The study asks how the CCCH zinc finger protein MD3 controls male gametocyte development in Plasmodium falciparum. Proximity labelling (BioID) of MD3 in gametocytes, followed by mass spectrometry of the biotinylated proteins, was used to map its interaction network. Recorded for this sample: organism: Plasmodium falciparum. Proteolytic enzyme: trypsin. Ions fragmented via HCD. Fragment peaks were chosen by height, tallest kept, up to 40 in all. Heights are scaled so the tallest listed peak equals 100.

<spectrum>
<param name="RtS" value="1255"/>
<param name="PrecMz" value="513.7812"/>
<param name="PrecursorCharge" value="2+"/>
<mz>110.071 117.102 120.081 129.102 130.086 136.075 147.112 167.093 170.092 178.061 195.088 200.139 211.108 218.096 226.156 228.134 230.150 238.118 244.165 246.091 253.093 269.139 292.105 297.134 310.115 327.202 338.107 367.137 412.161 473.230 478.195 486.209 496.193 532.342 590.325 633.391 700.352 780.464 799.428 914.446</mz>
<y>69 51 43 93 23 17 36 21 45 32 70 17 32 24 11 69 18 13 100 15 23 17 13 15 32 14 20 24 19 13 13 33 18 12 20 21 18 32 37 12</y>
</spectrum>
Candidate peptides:
1. VQVNINDPK [99%]
Molecular formula: C44H75N13O15; Precursor mass error: -2.6 ppm; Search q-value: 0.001; Precursor neutral mass: 1025.548 Da; Specificity: one end was not made by the enzyme
Peaks accounted for: 129.102: y1-H2O | 130.086: y1-NH3 | 147.112: y1 | 200.139: a2 | 211.108: b2-NH3 | 226.156: y2-H2O | 228.134: b2 | 244.165: y2 | 327.202: b3 | 473.230: y4 | 799.428: y7